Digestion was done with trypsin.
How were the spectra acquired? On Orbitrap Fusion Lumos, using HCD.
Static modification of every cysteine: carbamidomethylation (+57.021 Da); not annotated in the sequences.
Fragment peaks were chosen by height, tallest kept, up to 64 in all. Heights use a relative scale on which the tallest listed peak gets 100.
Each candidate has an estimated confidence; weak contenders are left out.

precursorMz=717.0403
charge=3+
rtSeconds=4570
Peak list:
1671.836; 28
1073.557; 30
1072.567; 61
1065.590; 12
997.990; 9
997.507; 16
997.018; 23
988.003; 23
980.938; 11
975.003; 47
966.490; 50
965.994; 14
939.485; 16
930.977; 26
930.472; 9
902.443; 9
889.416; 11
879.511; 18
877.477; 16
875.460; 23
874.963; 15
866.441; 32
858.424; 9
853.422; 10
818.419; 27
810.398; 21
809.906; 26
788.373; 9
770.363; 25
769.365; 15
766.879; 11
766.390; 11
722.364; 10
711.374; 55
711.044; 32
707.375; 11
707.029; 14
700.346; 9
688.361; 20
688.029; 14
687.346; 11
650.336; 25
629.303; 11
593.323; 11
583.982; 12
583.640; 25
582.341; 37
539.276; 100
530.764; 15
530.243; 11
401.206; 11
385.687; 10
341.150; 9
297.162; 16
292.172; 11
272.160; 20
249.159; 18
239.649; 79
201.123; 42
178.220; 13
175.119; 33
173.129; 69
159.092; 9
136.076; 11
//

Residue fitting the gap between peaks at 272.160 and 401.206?
The peaks are 129.046 apart, matching glutamate (E) with residue mass 129.043.

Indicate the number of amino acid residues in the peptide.
Peptide length = 18 residues.

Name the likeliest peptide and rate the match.
1. SLAELSSRLDQQVEDFRR, 0.99

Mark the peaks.
175.119,y1
239.649,y3(2+)
593.323,y4
297.162,y4(2+)
722.364,y5
539.276,y8(2+)
818.419,y13(2+)
874.963,y14(2+)
939.485,y15(2+)
975.003,y16(2+)
650.336,y16(3+)
688.029,y17(3+)
201.123,b2
272.160,b3
401.206,b4
688.361,b7
1072.567,b10
1671.836,b15
988.003,b17(2+)
530.764,y8-17(2+)
766.390,y12-17(2+)
809.906,y13-17(2+)
866.441,y14-17(2+)
930.472,y15-18(2+)
930.977,y15-17(2+)
965.994,y16-18(2+)
966.490,y16-17(2+)
173.129,a2
711.044,parent-18(3+)
711.374,parent-17(3+)
875.460,y14(2+) 13C
Likely co-fragmented peptide: HTFSGVASVESSSGEAFHVGKTPIVGQPSIPGGPVR (5+), giving b5 530.243, y6 582.341, b7 700.346, y9 879.511